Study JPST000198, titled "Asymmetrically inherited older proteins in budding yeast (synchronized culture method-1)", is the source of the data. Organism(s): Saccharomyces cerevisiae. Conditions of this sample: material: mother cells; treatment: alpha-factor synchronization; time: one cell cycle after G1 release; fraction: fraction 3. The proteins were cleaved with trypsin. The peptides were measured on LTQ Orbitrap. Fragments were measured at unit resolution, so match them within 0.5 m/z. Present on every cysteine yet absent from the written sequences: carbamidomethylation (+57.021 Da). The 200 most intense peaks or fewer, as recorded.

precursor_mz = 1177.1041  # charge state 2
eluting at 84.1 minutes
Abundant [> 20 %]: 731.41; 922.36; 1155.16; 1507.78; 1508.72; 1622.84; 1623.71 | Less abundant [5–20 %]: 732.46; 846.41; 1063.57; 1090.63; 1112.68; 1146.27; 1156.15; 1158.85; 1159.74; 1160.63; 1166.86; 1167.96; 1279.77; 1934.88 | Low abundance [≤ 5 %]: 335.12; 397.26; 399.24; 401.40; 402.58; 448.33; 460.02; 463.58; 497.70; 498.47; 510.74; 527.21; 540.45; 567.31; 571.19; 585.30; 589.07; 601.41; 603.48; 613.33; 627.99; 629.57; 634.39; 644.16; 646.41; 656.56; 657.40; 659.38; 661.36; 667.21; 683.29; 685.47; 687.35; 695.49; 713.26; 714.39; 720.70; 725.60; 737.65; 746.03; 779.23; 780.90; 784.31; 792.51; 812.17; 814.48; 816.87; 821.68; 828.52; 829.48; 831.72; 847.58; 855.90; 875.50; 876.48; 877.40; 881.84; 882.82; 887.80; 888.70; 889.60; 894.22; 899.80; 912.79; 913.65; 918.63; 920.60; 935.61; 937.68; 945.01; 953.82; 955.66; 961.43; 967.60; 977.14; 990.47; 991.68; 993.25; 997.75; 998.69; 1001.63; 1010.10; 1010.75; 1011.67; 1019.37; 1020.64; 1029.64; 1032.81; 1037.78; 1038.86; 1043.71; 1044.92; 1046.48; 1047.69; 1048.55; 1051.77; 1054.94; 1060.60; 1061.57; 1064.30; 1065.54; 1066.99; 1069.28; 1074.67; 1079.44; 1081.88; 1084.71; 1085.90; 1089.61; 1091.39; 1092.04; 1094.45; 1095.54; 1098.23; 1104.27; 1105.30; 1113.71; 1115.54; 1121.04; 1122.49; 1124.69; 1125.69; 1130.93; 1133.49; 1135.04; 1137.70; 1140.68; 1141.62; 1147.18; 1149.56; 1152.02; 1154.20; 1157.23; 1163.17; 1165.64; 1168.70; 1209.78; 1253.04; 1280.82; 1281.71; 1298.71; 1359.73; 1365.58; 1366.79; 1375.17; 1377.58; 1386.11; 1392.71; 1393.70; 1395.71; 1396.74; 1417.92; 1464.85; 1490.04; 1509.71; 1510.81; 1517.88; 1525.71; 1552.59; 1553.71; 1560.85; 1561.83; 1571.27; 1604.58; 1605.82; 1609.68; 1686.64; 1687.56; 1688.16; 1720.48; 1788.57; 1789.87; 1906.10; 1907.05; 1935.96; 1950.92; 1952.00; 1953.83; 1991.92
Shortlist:
- LNPADRPTATELLDDPWITSK, probability 99%
Modified residues: none
Formula: C104H165N27O35
Calculated monoisotopic mass: 2352.1961 Da
Precursor mass error: -1.1 ppm
Share of listed intensity explained: 51%
From protein: Calcium/calmodulin-dependent protein kinase II (CMK2, P22517)
Residues: 292-312
Residues the ladder does not order: L1-N2, P3-D5, R6-L12, P16-W17, T19-K21
Fragment matches: 1622.84 (b15) | 1623.71 (b15 M+1) | 731.41 (y6) | 1507.78 (b14) | 1508.72 (b14 M+1) | 922.36 (y16^2+) | 732.46 (y6 M+1) | 846.41 (y7) | 1167.96 (parent-H2O^2+) | 1063.57 (y19^2+) | 1279.77 (b12) | 1605.82 (b15-NH3) | 1392.71 (b13) | 1280.82 (b12 M+1) | 448.33 (y4) | 1393.70 (b13 M+1) | 1010.10 (b18^2+) | 828.52 (y7-H2O)